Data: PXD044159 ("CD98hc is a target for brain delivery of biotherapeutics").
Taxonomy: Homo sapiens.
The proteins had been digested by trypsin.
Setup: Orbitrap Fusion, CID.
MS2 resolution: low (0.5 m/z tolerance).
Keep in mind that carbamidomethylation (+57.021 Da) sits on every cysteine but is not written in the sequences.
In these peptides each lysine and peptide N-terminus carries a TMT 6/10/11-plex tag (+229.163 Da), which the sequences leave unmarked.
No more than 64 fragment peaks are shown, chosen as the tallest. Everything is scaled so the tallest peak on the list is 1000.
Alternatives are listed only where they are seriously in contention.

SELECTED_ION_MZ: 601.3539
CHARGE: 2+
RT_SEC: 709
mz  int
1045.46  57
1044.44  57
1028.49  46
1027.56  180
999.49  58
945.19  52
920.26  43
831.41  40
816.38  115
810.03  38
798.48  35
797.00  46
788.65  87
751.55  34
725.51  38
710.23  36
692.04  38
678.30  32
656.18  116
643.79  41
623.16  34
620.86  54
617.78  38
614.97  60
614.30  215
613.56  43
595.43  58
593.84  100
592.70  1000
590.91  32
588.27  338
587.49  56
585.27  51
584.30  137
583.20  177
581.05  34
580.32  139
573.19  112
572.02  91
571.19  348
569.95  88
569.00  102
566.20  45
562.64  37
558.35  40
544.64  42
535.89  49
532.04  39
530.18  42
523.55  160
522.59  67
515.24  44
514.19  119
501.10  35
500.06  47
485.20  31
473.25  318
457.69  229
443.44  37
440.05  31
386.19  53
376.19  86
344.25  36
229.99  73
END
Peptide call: RVEHYIR [0.90]
Theoretical neutral mass: 1200.6930 Da; Precursor mass error: +0.2 ppm; Source protein: Hyaluronidase-2 (HYAL2, Q12891); Location: 116-122; Precursor neutral mass: 1200.693 Da
Ion assignments:
- 588.27: y4
- 816.38: y6
- 386.19: b1
- 485.20: b2
- 614.30: b3
- 751.55: b4
- 376.19: b4^2
- 457.69: b5^2
- 1027.56: b6
- 514.19: b6^2
- 571.19: y4-NH3
- 798.48: y6-H2O
- 592.70: parent-H2O^2
- 572.02: y4-NH3 13C
- 1028.49: b6 13C